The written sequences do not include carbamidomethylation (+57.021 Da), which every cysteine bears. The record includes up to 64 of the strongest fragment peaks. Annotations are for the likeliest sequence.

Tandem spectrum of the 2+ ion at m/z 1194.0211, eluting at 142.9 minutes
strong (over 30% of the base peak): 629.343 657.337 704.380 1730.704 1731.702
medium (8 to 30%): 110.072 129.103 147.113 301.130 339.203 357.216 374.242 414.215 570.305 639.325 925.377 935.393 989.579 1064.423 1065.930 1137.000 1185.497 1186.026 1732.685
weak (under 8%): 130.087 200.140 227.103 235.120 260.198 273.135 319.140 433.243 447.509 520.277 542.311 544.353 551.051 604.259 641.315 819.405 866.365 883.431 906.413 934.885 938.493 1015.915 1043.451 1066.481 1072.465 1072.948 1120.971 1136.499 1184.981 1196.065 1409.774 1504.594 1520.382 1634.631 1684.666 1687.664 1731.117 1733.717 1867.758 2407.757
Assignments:
  147.113 y1 +K
  260.198 y2 +L
  374.242 y3 +N
  544.353 y5 +GL
  704.380 y6 +C
  819.405 y7 +D
  1066.481 y9 +CS
  1504.594 y12 +CFM
  1730.704 y14 +PE
  1867.758 y15 +H
  1015.915 y16²⁺ +Y
  1072.465 y17²⁺ +L
  1136.499 y18²⁺ +K
  357.216 b3 +DKL
  520.277 b4 +Y
  657.337 b5 +H
  883.431 b7 +PE
  1043.451 b8 +C
  1064.423 b17²⁺
  1120.971 b18²⁺ +L
  129.103 y1-H2O
  130.087 y1-NH3
  925.377 y15-H2O²⁺
  227.103 b2-NH3
  339.203 b3-H2O
  639.325 b5-H2O
  629.343 a5
  1185.497 prec-NH3²⁺
  235.120 internal HP
  273.135 internal YH-CO
  301.130 internal YH
  414.215 internal LYH
  542.311 internal KLYH
  110.072 H immonium
  1137.000 y18²⁺ iso1
  1731.702 y14 iso1
Putative peptide: DKLYHPECFMCSDCGLNLK
Confidence in the match: high
Runners-up: n/a
Modifications: only the fixed ones
Elemental formula: C101H155N27O32S4
Monoisotopic mass: 2386.0214 Da
Mass error: +2.6 ppm
Share of listed intensity explained: 73%
Backbone bonds with an ion: 14 of 18
Species: Homo sapiens
Precursor neutral mass: 2386.028 Da
Order taken from the database: P6-E7, F9-M10, C11-S12, G15-L16

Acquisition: organism=Homo sapiens. The enzyme used for digestion was trypsin. The fragmentation method was HCD.